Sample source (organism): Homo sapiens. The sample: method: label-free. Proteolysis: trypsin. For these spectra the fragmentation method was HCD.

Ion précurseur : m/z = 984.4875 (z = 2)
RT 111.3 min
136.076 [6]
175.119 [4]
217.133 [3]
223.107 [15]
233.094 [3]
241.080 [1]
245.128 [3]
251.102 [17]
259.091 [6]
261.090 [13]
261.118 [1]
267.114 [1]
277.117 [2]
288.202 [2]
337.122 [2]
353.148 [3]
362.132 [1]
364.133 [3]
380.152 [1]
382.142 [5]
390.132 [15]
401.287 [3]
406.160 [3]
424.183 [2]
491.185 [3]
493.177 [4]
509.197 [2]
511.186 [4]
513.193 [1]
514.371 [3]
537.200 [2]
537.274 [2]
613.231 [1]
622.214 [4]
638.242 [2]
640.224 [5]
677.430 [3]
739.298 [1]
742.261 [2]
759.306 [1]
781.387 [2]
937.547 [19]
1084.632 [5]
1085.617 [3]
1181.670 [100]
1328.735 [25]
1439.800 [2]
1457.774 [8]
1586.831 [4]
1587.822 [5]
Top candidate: SYMEEFPFPYYIILR - almost certain, 99%
Modifications: none | Calculated monoisotopic mass: 1966.9539 Da | Error: +3.3 ppm | Matched intensity: 89% | Bonds covered: 11 of 14 | From protein: Midasin (MDN1, Q9NU22) | Location: 5556-5570 | Organism: Homo sapiens | Precursor neutral mass: 1966.960 Da | Stretches of unproven order: S1-Y2, P7-F8, P9-Y10
Peaks accounted for: 175.119 y1, 288.202 y2, 401.287 y3, 514.371 y4, 677.430 y5, 937.547 y7, 1181.670 y9, 1328.735 y10, 1457.774 y11, 1586.831 y12, 251.102 b2, 382.142 b3, 511.186 b4, 640.224 b5, 233.094 b2-18, 364.133 b3-18, 493.177 b4-18, 622.214 b5-18, 223.107 a2, 217.133 int FP-28, 241.080 int EE-18, 245.128 int FP, 259.091 int EE, 261.090 int ME, 277.117 int EF, 390.132 int MEE, 406.160 int EEF, 424.183 int PYY, 537.200 int MEEF, 781.387 int PFPYYI, 136.076 Imm-Y, 1587.822 y12 iso1